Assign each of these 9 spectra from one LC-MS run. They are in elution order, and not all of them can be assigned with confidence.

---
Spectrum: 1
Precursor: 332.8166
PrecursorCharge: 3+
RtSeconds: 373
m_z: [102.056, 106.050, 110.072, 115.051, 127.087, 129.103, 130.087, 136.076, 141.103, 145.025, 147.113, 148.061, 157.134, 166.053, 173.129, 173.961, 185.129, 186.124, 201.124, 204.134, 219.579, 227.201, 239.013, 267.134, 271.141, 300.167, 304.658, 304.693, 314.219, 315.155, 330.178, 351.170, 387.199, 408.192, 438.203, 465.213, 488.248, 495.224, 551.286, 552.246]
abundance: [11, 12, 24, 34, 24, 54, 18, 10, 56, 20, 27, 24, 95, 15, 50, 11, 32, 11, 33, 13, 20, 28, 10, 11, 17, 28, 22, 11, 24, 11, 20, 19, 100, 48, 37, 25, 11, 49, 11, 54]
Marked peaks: {"y1 +K": 147.113, "y3 +NM[+15.9949]": 408.192, "y4 +S": 495.224, "y1-H2O": 129.103, "y1-NH3": 130.087, "immonium E": 102.056}
Proposed peptide: KEEDSNM[+15.9949]K, probability 0.50; something else, probability 0.50

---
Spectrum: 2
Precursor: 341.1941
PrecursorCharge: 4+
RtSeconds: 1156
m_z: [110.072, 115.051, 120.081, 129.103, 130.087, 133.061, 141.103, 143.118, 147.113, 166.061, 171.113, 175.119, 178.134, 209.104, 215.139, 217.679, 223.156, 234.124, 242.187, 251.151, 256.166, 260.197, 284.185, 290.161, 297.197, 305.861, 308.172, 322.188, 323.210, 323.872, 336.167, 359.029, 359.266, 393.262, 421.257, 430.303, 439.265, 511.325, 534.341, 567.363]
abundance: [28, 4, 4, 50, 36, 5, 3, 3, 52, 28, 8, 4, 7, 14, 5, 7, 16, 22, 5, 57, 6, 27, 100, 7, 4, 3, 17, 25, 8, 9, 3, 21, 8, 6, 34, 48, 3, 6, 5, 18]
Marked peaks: {"y1 +K": 147.113, "y5": 511.325, "y5²⁺": 256.166, "y1-H2O": 129.103, "y1-NH3": 130.087, "a2": 215.139, "immonium H": 110.072}
Proposed peptide: LETK[+114.0429]AGHPPAVK, probability 0.15; KM[+15.9949]ANSLRGEVLK, probability 0.15; something else, probability 0.70

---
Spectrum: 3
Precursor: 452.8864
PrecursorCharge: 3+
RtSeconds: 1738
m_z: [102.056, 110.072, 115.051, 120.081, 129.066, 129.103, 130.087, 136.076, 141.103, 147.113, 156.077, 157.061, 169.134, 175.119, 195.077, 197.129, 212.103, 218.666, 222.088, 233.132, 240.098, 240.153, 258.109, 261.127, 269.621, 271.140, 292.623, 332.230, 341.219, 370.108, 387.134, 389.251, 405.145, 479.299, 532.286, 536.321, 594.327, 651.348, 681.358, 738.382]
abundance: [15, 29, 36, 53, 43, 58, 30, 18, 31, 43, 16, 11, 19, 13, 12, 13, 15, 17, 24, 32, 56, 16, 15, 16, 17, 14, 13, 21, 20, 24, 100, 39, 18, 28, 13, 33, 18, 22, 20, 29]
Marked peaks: {"y1 +K": 147.113, "y2 +K[+114.0429]": 389.251, "y3 +F": 536.321, "y4 +D": 651.348, "y5 +S": 738.382, "b2 +EQ": 258.109, "b3 +M[+15.9949]": 405.145, "y1-H2O": 129.103, "y1-NH3": 130.087, "b2-H2O": 240.098, "b3-H2O": 387.134, "a1": 102.056, "internal M[+15.9949]L-CO": 233.132, "internal M[+15.9949]L": 261.127, "immonium F": 120.081}
Proposed peptide: EQM[+15.9949]LTSDFK[+114.0429]K, probability 0.98

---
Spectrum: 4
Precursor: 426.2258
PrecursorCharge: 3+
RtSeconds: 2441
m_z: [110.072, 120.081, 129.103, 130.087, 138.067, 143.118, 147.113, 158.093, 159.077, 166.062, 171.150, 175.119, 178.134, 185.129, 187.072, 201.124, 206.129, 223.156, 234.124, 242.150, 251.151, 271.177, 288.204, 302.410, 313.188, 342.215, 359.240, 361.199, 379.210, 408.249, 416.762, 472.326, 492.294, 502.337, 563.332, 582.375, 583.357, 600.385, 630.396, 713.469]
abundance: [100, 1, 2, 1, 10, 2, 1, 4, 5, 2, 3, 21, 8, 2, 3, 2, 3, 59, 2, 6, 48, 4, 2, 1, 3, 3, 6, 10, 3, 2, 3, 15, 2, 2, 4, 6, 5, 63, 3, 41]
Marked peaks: {"y1 +R": 175.119, "y2 +L": 288.204, "y3 +A": 359.240, "y4 +L": 472.326, "y1-NH3": 158.093, "y2-NH3": 271.177, "y3-NH3": 342.215, "y5-H2O": 583.357}
Proposed peptide: SSSREQELALR at M+1, probability 0.75; something else, probability 0.25

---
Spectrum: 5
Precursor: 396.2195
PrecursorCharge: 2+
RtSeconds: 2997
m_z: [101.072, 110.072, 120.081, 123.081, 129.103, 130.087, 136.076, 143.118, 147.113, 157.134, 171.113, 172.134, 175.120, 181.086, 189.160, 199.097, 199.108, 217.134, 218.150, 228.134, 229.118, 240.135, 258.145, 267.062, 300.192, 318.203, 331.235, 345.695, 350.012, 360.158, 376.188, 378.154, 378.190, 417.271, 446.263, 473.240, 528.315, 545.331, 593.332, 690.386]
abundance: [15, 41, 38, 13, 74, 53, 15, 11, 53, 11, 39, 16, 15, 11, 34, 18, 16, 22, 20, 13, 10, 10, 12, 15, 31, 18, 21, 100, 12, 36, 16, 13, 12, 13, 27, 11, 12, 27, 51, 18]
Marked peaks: {"y1 +K": 147.113, "y2 +A": 218.150, "y3 +L": 331.235, "y4 +D": 446.263, "y5 +F": 593.332, "y6 +P": 690.386, "y6²⁺": 345.695, "b2 +TP": 199.108, "y1-H2O": 129.103, "y1-NH3": 130.087, "a2": 171.113, "internal DL": 229.118, "internal PFD": 360.158, "internal FDL": 376.188, "internal PFDL": 473.240, "immonium F": 120.081}
Proposed peptide: TPFDLAK, probability 0.95

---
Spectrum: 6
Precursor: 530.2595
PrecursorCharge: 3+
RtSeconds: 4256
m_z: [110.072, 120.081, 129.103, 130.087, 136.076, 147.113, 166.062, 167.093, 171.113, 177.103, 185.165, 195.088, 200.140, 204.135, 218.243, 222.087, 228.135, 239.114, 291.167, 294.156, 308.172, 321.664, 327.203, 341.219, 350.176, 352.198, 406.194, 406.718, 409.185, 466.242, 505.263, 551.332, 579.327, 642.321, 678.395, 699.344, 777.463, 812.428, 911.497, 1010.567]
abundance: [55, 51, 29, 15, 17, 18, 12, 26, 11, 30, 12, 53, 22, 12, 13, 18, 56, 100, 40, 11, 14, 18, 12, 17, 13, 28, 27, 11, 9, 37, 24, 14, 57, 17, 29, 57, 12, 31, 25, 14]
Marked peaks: {"a2": 177.103, "immonium F": 120.081, "immonium Y": 136.076}
Proposed peptide: GFPTIC[+57.0215]YFEK[+114.0429]GR, probability 0.50; something else, probability 0.50

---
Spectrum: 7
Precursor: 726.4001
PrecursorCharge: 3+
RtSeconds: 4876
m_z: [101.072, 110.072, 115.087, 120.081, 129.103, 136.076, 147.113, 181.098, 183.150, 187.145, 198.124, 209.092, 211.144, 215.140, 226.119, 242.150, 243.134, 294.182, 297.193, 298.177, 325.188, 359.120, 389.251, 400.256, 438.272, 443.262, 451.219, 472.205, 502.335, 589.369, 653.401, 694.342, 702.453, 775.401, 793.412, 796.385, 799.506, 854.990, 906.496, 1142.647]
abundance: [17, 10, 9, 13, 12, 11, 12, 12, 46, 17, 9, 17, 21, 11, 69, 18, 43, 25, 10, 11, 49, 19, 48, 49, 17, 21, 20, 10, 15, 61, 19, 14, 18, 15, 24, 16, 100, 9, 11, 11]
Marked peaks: none
Proposed peptide: unidentified

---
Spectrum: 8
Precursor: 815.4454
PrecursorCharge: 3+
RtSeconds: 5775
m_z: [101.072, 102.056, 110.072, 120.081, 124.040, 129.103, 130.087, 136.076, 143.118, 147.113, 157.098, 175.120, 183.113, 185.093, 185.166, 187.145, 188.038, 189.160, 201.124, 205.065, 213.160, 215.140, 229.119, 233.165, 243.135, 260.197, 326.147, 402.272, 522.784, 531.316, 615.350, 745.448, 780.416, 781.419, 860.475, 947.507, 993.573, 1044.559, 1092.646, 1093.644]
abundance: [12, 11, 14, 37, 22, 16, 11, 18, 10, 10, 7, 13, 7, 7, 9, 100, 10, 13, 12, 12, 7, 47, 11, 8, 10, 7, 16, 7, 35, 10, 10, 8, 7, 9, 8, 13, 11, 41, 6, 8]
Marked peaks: none
Proposed peptide: unidentified

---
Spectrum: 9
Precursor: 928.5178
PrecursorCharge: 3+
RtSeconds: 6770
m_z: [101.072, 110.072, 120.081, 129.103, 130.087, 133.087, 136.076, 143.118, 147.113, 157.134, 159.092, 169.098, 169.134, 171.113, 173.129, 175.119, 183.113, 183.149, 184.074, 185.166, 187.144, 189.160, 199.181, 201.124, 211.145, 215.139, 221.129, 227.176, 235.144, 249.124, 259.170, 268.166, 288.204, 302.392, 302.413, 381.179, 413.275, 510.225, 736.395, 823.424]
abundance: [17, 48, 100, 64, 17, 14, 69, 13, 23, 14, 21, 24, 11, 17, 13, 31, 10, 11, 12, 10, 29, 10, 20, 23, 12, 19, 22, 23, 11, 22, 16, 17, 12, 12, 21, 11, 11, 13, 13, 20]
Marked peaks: {"y1 +K": 147.113, "y3 +M[+15.9949]S": 381.179, "y4 +E": 510.225, "y6 +LL": 736.395, "y7 +S": 823.424, "b2 +TF": 249.124, "y1-H2O": 129.103, "y1-NH3": 130.087, "a2": 221.129, "internal LGP": 268.166, "internal VLSL": 413.275, "immonium F": 120.081, "immonium Y": 136.076}
Proposed peptide: TFLGPVVIAVFSSPAVYVLSLLEM[+15.9949]SK, probability 0.55; something else, probability 0.45

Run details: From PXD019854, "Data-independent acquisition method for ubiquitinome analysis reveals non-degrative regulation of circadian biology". Sample organism: Homo sapiens. Experimental condition: strain: U2OS; material: cells; treatment: MG132 (proteasome inhibitor); dose: 10 µM; time: 4 h; medium: DMEM with 10% fetal bovine serum; extract: diGly (K-ε-GG) antibody enrichment; fraction: pool P2. Proteins were cut into peptides with trypsin. The instrument in this experiment was Q Exactive; ions were fragmented by HCD.